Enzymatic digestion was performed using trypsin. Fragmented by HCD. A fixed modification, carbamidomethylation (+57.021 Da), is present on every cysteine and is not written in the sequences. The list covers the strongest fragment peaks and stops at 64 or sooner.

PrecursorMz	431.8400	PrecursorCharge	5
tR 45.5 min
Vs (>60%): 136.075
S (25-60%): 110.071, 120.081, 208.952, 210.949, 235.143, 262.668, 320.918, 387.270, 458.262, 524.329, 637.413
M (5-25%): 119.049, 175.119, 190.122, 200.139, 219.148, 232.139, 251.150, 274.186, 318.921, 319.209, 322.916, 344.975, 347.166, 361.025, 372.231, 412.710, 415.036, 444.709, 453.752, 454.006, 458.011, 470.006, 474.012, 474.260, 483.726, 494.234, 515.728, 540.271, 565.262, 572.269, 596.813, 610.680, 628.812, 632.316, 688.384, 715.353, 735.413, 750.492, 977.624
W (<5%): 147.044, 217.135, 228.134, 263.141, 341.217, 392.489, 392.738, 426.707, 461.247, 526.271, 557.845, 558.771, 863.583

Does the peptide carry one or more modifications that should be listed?
The answer is yes: oxidation on M8.

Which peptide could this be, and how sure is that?
YVFDRVNM[+15.9949]HNLLIHLVR, probability 90%

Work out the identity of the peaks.
175.119 (y1 +R); 274.186 (y2 +V); 387.270 (y3 +L); 524.329 (y4 +H); 262.668 (y4++); 637.413 (y5 +I); 319.209 (y5++); 750.492 (y6 +L); 863.583 (y7 +L); 977.624 (y8 +N); 557.845 (y9++ +H); 372.231 (y9+++); 688.384 (y11++ +NM[+15.9949]); 263.141 (b2 +YV); 235.143 (a2); 200.139 (NL-CO internal); 228.134 (NL internal); 251.150 (IH internal); 341.217 (NLL internal); 110.071 (imm H); 120.081 (imm F); 136.075 (imm Y)